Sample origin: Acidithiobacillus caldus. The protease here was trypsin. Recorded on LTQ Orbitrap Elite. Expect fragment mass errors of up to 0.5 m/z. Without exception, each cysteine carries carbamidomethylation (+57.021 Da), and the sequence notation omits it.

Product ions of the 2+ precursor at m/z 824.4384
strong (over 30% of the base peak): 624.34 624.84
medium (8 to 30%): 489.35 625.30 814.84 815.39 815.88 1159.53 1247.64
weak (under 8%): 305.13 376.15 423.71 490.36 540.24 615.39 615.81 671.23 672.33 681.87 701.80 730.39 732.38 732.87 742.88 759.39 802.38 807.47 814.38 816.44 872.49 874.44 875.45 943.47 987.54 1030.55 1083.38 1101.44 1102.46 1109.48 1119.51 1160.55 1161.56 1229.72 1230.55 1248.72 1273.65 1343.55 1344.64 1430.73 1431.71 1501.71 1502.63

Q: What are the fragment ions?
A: 305.13 = y3 +SAK, 376.15 = y4 +A, 489.35 = y5 +L, 987.54 = y9, 1247.64 = y11 +PY, 624.34 = y11(2+), 681.87 = y12(2+) +D, 732.38 = y13(2+) +T, 1159.53 = b10, 1343.55 = b12 +LA, 1430.73 = b13 +S, 1501.71 = b14 +A, 1230.55 = y11-NH3, 615.39 = y11-H2O(2+), 815.39 = precursor-H2O(2+), 490.36 = y5 13C, 1160.55 = b10 13C, 1248.72 = y11 13C, 1431.71 = b13 13C, 1502.63 = b14 13C

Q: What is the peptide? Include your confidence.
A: AITDPYLNRDLASAK, firm

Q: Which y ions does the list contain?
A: y3, y4, y5, y9, y11, y12 and y13.

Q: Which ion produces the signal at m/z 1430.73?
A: m/z 1430.73 represents b13, namely the first 13 residues (AITDPYLNRDLAS), charge 1+.